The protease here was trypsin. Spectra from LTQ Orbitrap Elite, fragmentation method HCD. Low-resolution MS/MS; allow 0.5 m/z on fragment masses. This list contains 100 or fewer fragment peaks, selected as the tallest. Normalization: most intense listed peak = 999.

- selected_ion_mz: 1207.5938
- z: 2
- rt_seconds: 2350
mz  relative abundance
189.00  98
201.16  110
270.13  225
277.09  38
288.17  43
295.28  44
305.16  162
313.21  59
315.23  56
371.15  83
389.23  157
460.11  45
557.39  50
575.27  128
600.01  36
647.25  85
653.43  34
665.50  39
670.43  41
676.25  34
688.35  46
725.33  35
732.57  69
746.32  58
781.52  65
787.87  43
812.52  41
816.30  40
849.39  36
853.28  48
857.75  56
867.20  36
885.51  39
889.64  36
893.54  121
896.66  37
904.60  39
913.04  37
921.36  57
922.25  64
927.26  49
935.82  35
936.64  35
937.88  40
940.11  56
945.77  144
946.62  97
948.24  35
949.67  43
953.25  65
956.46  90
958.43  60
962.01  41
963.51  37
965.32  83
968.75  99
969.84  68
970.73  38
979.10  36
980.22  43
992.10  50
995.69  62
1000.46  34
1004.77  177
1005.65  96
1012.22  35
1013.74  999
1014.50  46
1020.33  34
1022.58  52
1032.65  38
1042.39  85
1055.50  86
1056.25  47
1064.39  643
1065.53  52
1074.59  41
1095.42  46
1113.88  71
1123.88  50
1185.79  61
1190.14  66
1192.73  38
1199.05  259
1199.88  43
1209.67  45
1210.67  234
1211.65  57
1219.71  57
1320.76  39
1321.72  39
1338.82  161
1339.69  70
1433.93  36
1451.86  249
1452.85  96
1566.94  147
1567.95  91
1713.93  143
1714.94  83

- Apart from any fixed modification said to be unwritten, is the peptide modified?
  None to report.

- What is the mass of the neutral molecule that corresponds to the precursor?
  Neutral mass: 2413.173 Da; formula: (m/z − 1.00728) × 2.

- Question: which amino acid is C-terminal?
  Lysine (K).

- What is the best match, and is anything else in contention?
  STVTPSQFDLQSTEFVRADSAK (prob. 0.99)

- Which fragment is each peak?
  [(305.16, "y3"), (647.25, "y6"), (746.32, "y7"), (893.54, "y8"), (1022.58, "y9"), (1210.67, "y11"), (1338.82, "y12"), (1451.86, "y13"), (1566.94, "y14"), (1713.93, "y15"), (965.32, "y17^2"), (1013.74, "y18^2"), (1064.39, "y19^2"), (189.00, "b2"), (389.23, "b4"), (963.51, "b9"), (201.16, "y2-NH3"), (1192.73, "y11-H2O"), (1320.76, "y12-H2O"), (1433.93, "y13-H2O"), (270.13, "b3-H2O"), (371.15, "b4-H2O"), (1004.77, "y18-H2O^2 or y9-H2O"), (1211.65, "y11 M+1"), (1339.69, "y12 M+1"), (1452.85, "y13 M+1"), (1567.95, "y14 M+1"), (1714.94, "y15 M+1")]

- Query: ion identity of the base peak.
  That peak, m/z 1013.74, is y18^2: the last 18 residues (PSQFDLQSTEFVRADSAK), charge 2+.

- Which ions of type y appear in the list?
  y3, y6, y7, y8, y9, y11, y12, y13, y14, y15, y17, y18 and y19.

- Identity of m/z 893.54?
  For m/z 893.54, the assignment is y8: the last 8 residues (FVRADSAK), charge 1+.

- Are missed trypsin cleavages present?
  The enzyme failed to cut after R17, giving a count of 1.